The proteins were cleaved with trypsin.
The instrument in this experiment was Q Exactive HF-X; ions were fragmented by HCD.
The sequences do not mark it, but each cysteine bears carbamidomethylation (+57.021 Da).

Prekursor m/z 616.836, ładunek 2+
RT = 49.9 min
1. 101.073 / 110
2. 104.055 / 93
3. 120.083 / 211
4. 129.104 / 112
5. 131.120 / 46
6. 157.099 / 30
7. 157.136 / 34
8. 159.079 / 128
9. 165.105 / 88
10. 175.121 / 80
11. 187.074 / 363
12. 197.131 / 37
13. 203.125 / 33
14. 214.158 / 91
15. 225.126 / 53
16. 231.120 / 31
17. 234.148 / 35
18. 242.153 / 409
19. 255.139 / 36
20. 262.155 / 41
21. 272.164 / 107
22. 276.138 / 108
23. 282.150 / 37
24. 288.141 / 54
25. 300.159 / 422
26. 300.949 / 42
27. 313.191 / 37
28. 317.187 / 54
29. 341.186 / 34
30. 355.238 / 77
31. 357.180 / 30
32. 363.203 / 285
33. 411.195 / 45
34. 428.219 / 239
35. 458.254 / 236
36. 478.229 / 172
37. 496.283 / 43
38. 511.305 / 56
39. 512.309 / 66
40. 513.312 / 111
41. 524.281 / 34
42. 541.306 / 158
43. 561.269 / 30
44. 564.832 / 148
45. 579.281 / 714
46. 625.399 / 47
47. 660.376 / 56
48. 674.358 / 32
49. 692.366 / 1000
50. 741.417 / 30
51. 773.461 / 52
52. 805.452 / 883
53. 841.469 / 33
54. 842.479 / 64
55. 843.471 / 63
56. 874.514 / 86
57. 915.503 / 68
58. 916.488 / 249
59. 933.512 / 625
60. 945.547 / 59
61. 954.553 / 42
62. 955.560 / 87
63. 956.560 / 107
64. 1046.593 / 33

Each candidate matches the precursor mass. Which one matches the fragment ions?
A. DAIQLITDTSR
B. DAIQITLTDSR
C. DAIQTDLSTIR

Final answer: A, DAIQLITDTSR. b and y ions matched: 13 for A, 11 for B and 7 for C.

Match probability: 0.99
What each peak is:
mz,ion
692.37,y6
805.45,y7
579.28,y5
933.51,y8
300.16,b3
242.15,int. IQ
187.07,b2
363.20,y3
916.49,y8-17
428.22,b4
458.25,y8-18^2
478.23,y4
541.31,b5
159.08,a2
513.31,a5
101.07,imm. Q
272.16,a3
214.16,int. IQ-28
175.12,y1
355.24,int. IQL
915.50,y8-18
411.20,b4-17
262.16,y2
282.15,b3-18
313.19,int. AIQ
524.28,b5-17
1046.59,y9
674.36,y6-18
561.27,y5-18